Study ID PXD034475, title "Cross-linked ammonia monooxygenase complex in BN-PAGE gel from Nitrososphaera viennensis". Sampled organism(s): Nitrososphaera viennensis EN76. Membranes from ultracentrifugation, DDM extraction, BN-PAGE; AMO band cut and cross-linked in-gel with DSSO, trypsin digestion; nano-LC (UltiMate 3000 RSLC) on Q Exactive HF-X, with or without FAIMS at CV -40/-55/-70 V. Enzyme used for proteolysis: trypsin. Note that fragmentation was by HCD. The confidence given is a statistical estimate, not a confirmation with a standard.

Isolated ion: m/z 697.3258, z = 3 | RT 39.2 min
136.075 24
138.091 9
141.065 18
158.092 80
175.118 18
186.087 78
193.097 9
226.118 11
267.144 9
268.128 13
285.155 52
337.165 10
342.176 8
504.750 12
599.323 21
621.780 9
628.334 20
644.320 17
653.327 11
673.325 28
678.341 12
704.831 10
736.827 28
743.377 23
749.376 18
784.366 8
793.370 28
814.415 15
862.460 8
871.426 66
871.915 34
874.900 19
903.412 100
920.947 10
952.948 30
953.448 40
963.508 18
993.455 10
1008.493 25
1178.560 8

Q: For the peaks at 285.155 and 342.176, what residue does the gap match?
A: Taking the difference yields 57.021, in agreement with glycine (G), residue mass 57.021.

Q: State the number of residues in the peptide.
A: Peptide length = 20 residues.

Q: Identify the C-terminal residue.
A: Residue: arginine (R).

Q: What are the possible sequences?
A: NAVGYLTESM[+15.9949]HGAGSPQAQR - confident, 99%

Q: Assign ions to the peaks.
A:
ion	m/z
y(1) +R	175.118
y(5)	599.323
y(7) +GS	743.377
y(8) +A	814.415
y(10) +HG	1008.493
y(10)++	504.750
y(12)++ +SM[+15.9949]	621.780
y(14)++ +TE	736.827
y(15)++ +L	793.370
y(16)++ +Y	874.900
y(17)++ +G	903.412
y(18)++ +V	952.948
b(2) +NA	186.087
b(3) +V	285.155
b(4) +G	342.176
y(12)-CH4SO	1178.560
y(14)-CH4SO++	704.831
y(15)-H2O++	784.366
y(18)-CH4SO++	920.947
b(3)-H2O	267.144
b(3)-NH3	268.128
a(2)	158.092
int. PQ	226.118
Y immonium	136.075
y(18)++ M+1	953.448

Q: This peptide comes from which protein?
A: 4-hydroxybutyryl-CoA dehydratase (NVIE_017160, A0A060HL93), residues 437 to 456.

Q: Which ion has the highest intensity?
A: The signal at m/z 903.412 is annotated y(17)++: the last 17 residues (GYLTESMHGAGSPQAQR), charge 2+.

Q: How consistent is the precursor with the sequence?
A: The error is -4.4 ppm relative to the theoretical m/z of 697.3288.